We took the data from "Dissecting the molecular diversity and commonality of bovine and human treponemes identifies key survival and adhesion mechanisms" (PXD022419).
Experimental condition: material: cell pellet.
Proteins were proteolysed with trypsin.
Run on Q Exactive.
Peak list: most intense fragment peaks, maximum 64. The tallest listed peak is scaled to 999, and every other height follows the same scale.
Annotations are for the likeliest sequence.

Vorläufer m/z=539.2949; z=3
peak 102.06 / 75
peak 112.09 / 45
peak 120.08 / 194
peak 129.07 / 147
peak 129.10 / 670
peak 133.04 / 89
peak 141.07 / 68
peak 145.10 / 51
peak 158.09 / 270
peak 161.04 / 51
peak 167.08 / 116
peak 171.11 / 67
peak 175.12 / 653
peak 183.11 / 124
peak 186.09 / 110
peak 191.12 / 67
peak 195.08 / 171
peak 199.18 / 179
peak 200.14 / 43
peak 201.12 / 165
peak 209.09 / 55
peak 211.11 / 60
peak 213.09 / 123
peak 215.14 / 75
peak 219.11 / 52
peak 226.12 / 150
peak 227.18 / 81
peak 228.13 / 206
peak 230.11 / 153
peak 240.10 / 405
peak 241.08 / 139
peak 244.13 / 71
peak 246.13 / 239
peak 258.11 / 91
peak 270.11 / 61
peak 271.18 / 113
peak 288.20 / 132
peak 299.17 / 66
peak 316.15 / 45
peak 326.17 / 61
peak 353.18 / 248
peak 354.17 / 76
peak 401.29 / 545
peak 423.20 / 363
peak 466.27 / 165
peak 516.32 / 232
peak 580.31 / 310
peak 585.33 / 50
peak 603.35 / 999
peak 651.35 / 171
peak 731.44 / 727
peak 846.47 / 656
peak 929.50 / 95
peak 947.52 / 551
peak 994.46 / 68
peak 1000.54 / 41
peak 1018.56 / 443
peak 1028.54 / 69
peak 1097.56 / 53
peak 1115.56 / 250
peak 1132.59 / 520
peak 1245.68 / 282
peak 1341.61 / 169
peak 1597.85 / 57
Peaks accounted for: 603.35 -> y5, 731.44 -> y6, 846.47 -> y7, 175.12 -> y1, 947.52 -> y8, 401.29 -> y3, 1132.59 -> y10, 1018.56 -> y9, 240.10 -> b2-H2O, 580.31 -> b5-H2O, 1245.68 -> y11, 158.09 -> y1-NH3, 1115.56 -> y10-NH3, 353.18 -> b3-H2O, 516.32 -> y4, 228.13 -> internal-LN, 199.18 -> internal-IL-CO, 651.35 -> b6-H2O, 466.27 -> b4-H2O, 230.11 -> a2, 241.08 -> b2-NH3, 288.20 -> y2, 271.18 -> y2-NH3, 186.09 -> internal-NA, 929.50 -> y8-H2O, 258.11 -> b2, 227.18 -> internal-IL, 102.06 -> Imm-E, 244.13 -> internal-DK, 299.17 -> internal-LNA, 112.09 -> Imm-R-NH3, 316.15 -> internal-SDI, 200.14 -> internal-LN-CO, 1000.54 -> y9-H2O
Candidates: {"QEILNATDKSDIIR": "99%"}
Elemental formula: C68H118N20O25; Backbone bonds with an ion: 12 of 13; Neutral mass: 1614.863 Da